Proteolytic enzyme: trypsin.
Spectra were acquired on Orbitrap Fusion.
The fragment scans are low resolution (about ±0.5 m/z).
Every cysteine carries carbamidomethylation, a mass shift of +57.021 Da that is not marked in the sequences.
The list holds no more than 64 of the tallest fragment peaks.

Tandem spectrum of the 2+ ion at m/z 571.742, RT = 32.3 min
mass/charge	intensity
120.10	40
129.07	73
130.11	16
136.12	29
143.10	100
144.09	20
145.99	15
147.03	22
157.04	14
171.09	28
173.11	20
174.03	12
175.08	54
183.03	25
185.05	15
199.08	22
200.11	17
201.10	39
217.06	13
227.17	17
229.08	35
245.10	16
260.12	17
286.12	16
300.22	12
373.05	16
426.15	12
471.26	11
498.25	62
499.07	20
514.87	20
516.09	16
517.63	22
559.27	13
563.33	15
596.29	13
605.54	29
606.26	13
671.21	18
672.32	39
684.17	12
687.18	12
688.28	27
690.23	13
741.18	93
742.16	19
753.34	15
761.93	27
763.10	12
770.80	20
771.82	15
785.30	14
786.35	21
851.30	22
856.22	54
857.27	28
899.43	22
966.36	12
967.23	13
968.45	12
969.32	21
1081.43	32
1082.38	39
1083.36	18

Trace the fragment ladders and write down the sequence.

The neutral mass is 1141.469 Da for the 2+ precursor at m/z 571.742.

y series read C-terminus first; origin at water plus a proton (19.018):
y1 175.08: +156.06 = R
y3 498.25: +323.17 = a gap (could be C(+57.02) + Y, or H + W, in either order)
y4 684.17: +185.92 = W
y5 741.18: +57.01 = G
y6 856.22: +115.04 = D
y7 969.32: +113.10 = L/I
MH+ minus the last y ion: 173.16 = residues not identified by this step

Together the steps give <gap 173.16>LDGW<gap 323.17>R, with each open stretch written as its mass. L is written for L/I.

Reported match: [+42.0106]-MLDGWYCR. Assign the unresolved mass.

173.16 = [+42.0106]-M (calculated 173.051)
323.17 = YC[+57.0215] (calculated 323.094)
The peptide's calculated mass is 1141.468 Da.

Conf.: firm, 99%
Explained peaks: imm Y = 136.12; a1 = 145.99; y1-18 = 157.04; y1 = 175.08; y3 = 498.25; y3 M+1 = 499.07; y4 = 684.17; y5 = 741.18; y5 M+1 = 742.16; y6 = 856.22; y6 M+1 = 857.27; y7 = 969.32